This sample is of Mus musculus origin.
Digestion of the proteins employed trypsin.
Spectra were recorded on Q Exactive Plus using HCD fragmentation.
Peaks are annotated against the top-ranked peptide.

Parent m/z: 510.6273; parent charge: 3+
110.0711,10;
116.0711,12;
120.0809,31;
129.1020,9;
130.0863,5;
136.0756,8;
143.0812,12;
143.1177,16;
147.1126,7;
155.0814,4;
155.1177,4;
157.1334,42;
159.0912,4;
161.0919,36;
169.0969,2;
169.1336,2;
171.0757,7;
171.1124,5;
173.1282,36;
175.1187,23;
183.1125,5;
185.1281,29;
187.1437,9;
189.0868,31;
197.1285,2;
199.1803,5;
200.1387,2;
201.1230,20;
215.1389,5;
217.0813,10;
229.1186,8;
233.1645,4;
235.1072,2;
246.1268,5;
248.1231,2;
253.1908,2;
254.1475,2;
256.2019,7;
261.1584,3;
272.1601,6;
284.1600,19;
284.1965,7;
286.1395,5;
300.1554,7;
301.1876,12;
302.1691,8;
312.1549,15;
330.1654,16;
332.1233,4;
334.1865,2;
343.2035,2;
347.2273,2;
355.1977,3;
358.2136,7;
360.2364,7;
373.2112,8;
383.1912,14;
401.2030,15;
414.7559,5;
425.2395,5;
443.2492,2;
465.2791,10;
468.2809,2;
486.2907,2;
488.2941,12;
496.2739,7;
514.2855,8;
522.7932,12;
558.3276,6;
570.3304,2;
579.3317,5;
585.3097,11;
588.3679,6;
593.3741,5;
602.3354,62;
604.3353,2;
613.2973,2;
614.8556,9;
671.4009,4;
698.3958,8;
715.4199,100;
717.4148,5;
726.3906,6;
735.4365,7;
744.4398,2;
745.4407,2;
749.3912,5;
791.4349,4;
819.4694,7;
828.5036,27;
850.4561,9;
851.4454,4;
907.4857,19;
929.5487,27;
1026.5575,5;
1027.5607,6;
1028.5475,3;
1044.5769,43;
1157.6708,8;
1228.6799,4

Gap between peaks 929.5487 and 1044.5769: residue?
The residue matching the gap of 115.0282 is aspartate (D), residue mass 115.0269.

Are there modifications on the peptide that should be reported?
Yes, the peptide is modified: carbamidomethylation on K12.

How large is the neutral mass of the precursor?
The neutral mass is 1528.860 Da, from (m/z − 1.00728) × 3.

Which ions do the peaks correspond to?
y1 = 175.1187, y2 = 360.2364, y3 = 488.2941, y4 = 602.3354, y5 = 715.4199, y5++ = 358.2136, y6 = 828.5036, y6++ = 414.7559, y7 = 929.5487, y7++ = 465.2791, y8 = 1044.5769, y8++ = 522.7932, y9 = 1157.6708, y9++ = 579.3317, y10++ = 614.8556, y11++ = 671.4009, b2 = 189.0868, b3 = 302.1691, b4 = 373.2112, b5 = 486.2907, y2-NH3 = 343.2035, y4-NH3 = 585.3097, y5-NH3 = 698.3958, y8-H2O = 1026.5575, y8-NH3 = 1027.5607, y8-NH3++ = 514.2855, y9-H2O++ = 570.3304, b2-H2O = 171.0757, b3-H2O = 284.1600, b4-H2O = 355.1977, b5-H2O = 468.2809, a2 = 161.0919, int IA-CO = 157.1334, int SI-CO = 173.1282, int SI-H2O = 183.1125, int IA = 185.1281, int TI-CO = 187.1437, int TI-H2O = 197.1285, int SI = 201.1230, int TI = 215.1389, int DT = 217.0813, int ID = 229.1186, int SIA-H2O = 254.1475, int SIA = 272.1601, int AID = 300.1554, int IDT-H2O = 312.1549, int IDT = 330.1654, int AIDT = 401.2030, int IDTI = 443.2492

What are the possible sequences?
TSIAIDTIINQK(+57.02)R, probable, 90%

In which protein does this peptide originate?
ATP synthase F(1) complex subunit alpha, mitochondrial (Atp5f1a, Q03265), residues 219 to 231.

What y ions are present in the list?
y1, y2, y3, y4, y5, y6, y7, y8, y9, y10 and y11.

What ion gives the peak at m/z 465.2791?
You are looking at y7++ at m/z 465.2791, which corresponds to the last 7 residues (TIINQKR), charge 2+.

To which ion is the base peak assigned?
The ion y5 gives the peak at m/z 715.4199; it corresponds to the last 5 residues (INQKR), charge 1+.